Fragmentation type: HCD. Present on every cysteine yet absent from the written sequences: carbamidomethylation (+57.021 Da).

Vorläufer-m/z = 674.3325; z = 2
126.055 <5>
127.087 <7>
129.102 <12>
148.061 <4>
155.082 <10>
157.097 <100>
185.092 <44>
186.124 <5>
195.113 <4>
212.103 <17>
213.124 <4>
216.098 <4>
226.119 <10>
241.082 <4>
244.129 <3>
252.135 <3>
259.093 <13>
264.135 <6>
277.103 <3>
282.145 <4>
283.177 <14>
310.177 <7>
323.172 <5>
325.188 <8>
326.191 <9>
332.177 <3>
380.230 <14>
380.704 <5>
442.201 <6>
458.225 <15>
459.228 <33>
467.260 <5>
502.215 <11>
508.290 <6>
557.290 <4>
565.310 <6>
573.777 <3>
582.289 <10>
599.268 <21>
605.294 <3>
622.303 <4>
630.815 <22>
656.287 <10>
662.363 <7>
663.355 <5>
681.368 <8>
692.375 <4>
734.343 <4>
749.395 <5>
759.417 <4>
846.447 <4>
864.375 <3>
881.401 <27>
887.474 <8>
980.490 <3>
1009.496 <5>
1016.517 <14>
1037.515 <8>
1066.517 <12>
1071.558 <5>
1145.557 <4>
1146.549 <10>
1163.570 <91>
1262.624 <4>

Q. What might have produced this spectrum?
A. SPPGKPQGPPQQ[Deamidated]E
Confidence: secure, 99%

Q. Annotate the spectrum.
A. 127.09 is int PG-CO, 148.06 is y1, 155.08 is int PG, 157.10 is a2, 185.09 is b2, 186.12 is int GK, 195.11 is int PP, 226.12 is int PQ, 252.14 is int PPG, 259.09 is y2-H2O, 264.14 is b3-H2O, 277.10 is y2, 282.15 is b3, 283.18 is int PGK, 323.17 is int PPQ, 380.23 is int PPGK, 467.26 is b5, 502.22 is y4, 508.29 is int PGKPQ, 565.31 is int PGKPQG, 573.78 is y11-NH3(2+), 582.29 is y11(2+), 599.27 is y5, 622.30 is y12-NH3(2+), 630.82 is y12(2+), 656.29 is y6, 692.38 is b7, 749.40 is b8, 846.45 is b9, 864.38 is y8-NH3, 881.40 is y8, 1009.50 is y9, 1066.52 is y10, 1071.56 is b11, 1145.56 is y11-H2O, 1146.55 is y11-NH3, 1163.57 is y11